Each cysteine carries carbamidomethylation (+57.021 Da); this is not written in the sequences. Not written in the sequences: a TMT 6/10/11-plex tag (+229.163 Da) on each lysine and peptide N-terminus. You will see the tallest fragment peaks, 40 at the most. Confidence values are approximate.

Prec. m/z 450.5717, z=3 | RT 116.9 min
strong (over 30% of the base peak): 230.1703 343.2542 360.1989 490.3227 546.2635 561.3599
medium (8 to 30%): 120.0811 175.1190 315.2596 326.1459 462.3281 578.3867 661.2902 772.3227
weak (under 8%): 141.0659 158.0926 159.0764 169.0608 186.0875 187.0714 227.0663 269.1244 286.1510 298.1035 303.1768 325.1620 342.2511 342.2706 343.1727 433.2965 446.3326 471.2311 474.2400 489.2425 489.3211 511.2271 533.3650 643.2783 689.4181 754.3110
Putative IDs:
1. IFAQDGEGQR, 0.99
Mass error: -0.4 ppm
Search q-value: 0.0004
Precursor neutral mass: 1348.693 Da
Order taken from the database: none
Peak identities: {"imm. F": 120.0811, "y(1)-NH3": 158.0926, "GE-CO internal": 159.0764, "GE-H2O internal": 169.0608, "y(1)": 175.1190, "GQ internal": 186.0875, "GE internal": 187.0714, "whole tag": 230.1703, "y(2)-NH3": 286.1510, "y(2)": 303.1768, "a(1)": 315.2596, "y(3)-NH3": 343.1727, "b(1)": 343.2542, "y(3)": 360.1989, "a(2)": 462.3281, "y(4)-H2O": 471.2311, "y(4)": 489.2425, "b(2)": 490.3227, "a(3)": 533.3650, "y(5)": 546.2635, "b(3)": 561.3599, "y(6)-H2O": 643.2783, "y(6)": 661.2902, "b(4)": 689.4181, "y(7)-NH3": 772.3227}

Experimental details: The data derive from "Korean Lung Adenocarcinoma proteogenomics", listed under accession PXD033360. The sample under study is from Homo sapiens. The protease here was trypsin. Instrument = Q Exactive; fragmentation = HCD.